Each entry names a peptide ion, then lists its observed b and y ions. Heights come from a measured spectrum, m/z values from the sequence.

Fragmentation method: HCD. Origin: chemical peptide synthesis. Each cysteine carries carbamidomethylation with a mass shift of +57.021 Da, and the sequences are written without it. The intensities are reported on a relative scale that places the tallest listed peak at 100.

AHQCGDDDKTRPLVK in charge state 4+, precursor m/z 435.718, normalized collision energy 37
147.113	44	y1
209.103	100	b2
228.663	2	y4 2+
246.181	17	y2
249.100	6	b4 2+
281.192	2	y7 3+
306.713	2	y5 2+
319.534	12	y8 3+
337.162	33	b3
357.237	21	y6 2+
357.877	4	y9 3+
359.265	2	y3
421.285	20	y7 2+
456.318	13	y4
478.798	16	y8 2+
497.193	5	b4
536.311	13	y9 2+
554.214	5	b5
556.942	1	y14 3+
593.825	7	y10 2+
612.419	8	y5
622.336	8	y11 2+
669.241	5	b6
713.467	32	y6
747.841	2	b13 2+
784.268	3	b7
841.562	7	y7
956.589	2	y8
1071.616	2	y9

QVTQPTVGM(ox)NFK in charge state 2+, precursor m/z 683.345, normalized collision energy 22
147.113	2	y1
228.134	29	b2
329.182	12	b3
455.229	10	y8 2+
457.241	16	b4
519.258	5	y9 2+
569.782	8	y10 2+
612.281	23	y5
619.316	3	y11 2+
711.349	6	y6
754.409	2	b7
812.397	3	y7
909.450	100	y8
1037.508	7	y9
1138.556	36	y10

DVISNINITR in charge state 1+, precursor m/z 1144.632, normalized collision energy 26
175.119	17	y1
276.167	4	y2
389.251	4	y3
529.262	7	b5
616.378	6	y5
642.346	13	b6
756.389	6	b7
869.473	17	b8
930.537	4	y8
970.520	5	b9
1029.605	100	y9

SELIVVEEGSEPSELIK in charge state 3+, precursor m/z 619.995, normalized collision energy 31
147.113	10	y1
217.082	100	b2
260.197	4	y2
330.166	53	b3
343.708	6	y6 2+
373.281	3	y3
443.250	13	b4
502.324	1	y4
542.318	6	b5
589.356	4	y5
609.298	1	y11 2+
658.833	2	y12 2+
686.408	52	y6
815.451	2	y7
902.483	2	y8
959.504	19	y9
1088.547	14	y10
1217.590	15	y11
1316.658	6	y12

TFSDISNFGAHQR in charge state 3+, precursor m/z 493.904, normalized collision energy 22
249.123	16	b2
303.178	1	y2
336.155	1	b3
415.207	1	y7 2+
440.236	2	y3
458.723	7	y8 2+
515.265	7	y9 2+
568.295	4	y5
572.778	8	y10 2+
616.294	100	y11 2+
689.829	5	y12 2+
715.363	1	y6
829.406	1	y7
916.438	2	y8

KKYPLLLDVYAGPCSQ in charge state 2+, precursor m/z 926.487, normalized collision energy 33
147.076	56	y1
234.108	42	y2
257.197	15	b2
394.139	19	y3
420.261	35	b3
486.300	5	b8 2+
491.192	100	y4
535.834	4	b9 2+
548.213	81	y5
619.250	31	y6
630.397	9	b5
681.395	8	b12 2+
743.481	18	b6
782.314	22	y7
809.937	4	b14 2+
853.453	8	b15 2+
856.565	19	b7
862.440	4	y15 2+
881.382	4	y8
971.592	15	b8
1070.661	18	b9
1233.724	14	b10
1304.761	24	b11
1361.783	17	b12